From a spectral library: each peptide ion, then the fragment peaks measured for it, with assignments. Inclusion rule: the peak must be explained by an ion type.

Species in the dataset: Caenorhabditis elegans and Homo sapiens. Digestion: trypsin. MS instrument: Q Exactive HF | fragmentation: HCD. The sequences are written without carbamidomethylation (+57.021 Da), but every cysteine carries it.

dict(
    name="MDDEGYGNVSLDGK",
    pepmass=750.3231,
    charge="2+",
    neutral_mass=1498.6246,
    mz_values=[104.053,129.103,130.086,136.076,147.113,173.129,186.124,187.107,201.123,204.135,217.081,219.080,231.062,245.077,247.075,302.099,319.161,360.104,362.101,417.127,432.245,519.278,618.350,732.383,789.413,952.475,1009.495,1253.557],
    intensity_values=[999,855,638,662,812,284,173,229,315,862,253,456,228,429,450,350,706,216,738,192,350,938,269,178,805,329,554,200],
    assignment=["imm M","y(1)-18","y(1)-17","imm Y","y(1)","SL-28 internal","y(2)-18","y(2)-17","SL internal","y(2)","DE-28 internal","a(2)","DD internal","DE internal","b(2)","DEG internal","y(3)","DDE internal","b(3)","DDEG internal","y(4)","y(5)","y(6)","y(7)","y(8)","y(9)","y(10)","y(12)"]
)
Certainty: 0.99